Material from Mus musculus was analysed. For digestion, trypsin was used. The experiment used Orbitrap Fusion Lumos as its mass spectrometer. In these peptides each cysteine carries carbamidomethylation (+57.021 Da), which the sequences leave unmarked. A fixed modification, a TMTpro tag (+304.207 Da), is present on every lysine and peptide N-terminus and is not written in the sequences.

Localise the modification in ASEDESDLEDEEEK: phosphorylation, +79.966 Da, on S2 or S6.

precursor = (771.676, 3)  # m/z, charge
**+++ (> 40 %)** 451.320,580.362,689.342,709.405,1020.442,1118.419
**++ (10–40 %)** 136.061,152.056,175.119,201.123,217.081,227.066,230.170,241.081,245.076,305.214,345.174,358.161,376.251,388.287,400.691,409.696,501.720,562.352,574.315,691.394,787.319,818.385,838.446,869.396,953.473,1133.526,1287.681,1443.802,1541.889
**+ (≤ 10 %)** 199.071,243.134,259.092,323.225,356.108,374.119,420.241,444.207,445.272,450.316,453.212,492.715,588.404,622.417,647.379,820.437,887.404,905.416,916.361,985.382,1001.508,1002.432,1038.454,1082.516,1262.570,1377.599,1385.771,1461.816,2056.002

The modification is on S2: AS(ph)EDESDLEDEEEK. Modification at S2 explains b4 at 787.319 and b5 at 916.361; modification at S6 does not.

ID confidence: 0.99
Ion assignments: 199.071 internal ES-H2O, 217.081 internal ES, 227.066 internal ED-H2O, 241.081 internal EE-H2O, 243.134 internal LE, 245.076 internal ED, 259.092 internal EE, 305.214 intact tag, 356.108 internal EDE-H2O, 358.161 internal DLE, 374.119 internal EDE, 376.251 b1, 445.272 b2-H3PO4, 451.320 y1, 562.352 y2-H2O, 574.315 b3-H3PO4, 580.362 y2, 689.342 b4-H3PO4, 691.394 y3-H2O, 709.405 y3, 787.319 b4, 818.385 b5-H3PO4, 820.437 y4-H2O, 838.446 y4, 905.416 b6-H3PO4, 916.361 b5, 953.473 y5, 985.382 b6-H2O, 1020.442 b7-H3PO4, 1082.516 y6, 1118.419 b7, 1133.526 b8-H3PO4, 1262.570 b9-H3PO4, 1377.599 b10-H3PO4